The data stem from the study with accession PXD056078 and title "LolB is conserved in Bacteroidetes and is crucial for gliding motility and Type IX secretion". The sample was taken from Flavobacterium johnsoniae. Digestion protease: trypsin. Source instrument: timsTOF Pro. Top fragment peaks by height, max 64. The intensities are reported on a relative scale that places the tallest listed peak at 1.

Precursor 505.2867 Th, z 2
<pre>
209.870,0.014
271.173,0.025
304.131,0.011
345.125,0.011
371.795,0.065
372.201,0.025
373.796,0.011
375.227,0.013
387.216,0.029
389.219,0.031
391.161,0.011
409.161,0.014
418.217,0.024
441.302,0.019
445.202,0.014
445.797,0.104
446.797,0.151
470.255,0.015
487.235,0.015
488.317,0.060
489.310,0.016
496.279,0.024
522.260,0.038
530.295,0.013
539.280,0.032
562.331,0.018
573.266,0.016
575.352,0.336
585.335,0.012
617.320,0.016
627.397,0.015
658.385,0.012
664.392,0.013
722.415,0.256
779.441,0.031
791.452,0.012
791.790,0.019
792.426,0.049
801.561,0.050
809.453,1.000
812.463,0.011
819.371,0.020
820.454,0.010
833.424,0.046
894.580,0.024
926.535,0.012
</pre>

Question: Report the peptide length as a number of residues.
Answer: Peptide length = 9 residues.

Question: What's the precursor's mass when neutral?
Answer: Neutral mass = 2 × (m/z − 1.00728) = 1008.559 Da.

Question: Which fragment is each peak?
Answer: y4 = 488.317, y5 = 575.352, y6 = 722.415, y7 = 809.453, b5 = 522.260, y2-NH3 = 271.173, y7-H2O = 791.452, y7-NH3 = 792.426, prec-H2O²⁺ = 496.279

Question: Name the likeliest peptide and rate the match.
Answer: SLSFSSLIR
Probability correct: 99%

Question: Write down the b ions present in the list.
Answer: b5.

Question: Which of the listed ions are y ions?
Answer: y4, y5, y6 and y7.